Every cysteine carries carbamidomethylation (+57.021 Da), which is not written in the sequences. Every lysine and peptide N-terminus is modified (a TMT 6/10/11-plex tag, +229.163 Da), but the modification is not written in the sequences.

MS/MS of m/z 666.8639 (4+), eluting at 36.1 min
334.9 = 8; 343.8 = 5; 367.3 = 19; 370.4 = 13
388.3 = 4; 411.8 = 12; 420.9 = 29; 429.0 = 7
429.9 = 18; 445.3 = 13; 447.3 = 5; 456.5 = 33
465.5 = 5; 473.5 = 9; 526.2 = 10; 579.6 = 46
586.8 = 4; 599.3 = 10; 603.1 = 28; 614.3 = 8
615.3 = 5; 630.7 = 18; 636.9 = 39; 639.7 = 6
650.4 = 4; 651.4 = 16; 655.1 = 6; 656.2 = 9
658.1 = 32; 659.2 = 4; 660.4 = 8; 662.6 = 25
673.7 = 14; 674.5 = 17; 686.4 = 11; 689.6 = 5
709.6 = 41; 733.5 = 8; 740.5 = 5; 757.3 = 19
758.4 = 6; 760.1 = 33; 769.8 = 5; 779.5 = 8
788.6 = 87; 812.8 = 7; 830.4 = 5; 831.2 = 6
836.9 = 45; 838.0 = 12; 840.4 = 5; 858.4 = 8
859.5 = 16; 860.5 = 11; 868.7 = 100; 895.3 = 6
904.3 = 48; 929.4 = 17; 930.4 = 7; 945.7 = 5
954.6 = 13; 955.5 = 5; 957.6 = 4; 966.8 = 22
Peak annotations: 733.5 is y2 +KK; 367.3 is y2 2+; 473.5 is y4 2+ +PD; 709.6 is y9 2+; 760.1 is y10 2+ +T; 788.6 is y11 2+ +G; 526.2 is y11 3+; 868.7 is y12 2+ +C; 579.6 is y12 3+; 904.3 is y13 2+ +A; 603.1 is y13 3+; 954.6 is y14 2+ +T; 636.9 is y14 3+; 388.3 is b2 +GT; 445.3 is b3 +G; 599.3 is b5 +PG; 686.4 is b6 +S; 757.3 is b7 +A; 858.4 is b8 +T; 929.4 is b9 +A; 966.8 is b19 2+; 840.4 is b8-H2O; 662.6 is p-H2O 4+; 758.4 is b7 13C; 930.4 is b9 13C
Sequence: GTGPGSATACGTASSARPDKK (prob. 0.99)
Modified residues: only the fixed ones
Elemental formula: C102[13C]12H193N30[15N]3O37S
Monoisotopic mass: 2663.4269 Da
Precursor error: -0.2 ppm
Share of listed intensity explained: 59%
Bonds covered: 12 of 20
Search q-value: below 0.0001
Species: Mus musculus
Residues whose order the peaks leave open: G1-T2, P4-G5, A13-R17, P18-D19

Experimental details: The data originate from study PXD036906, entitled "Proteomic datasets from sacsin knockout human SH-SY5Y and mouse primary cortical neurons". Sample: Mus musculus. Proteolytic enzyme: trypsin. Peptides were fragmented with CID. MS2 resolution: low (0.5 m/z tolerance).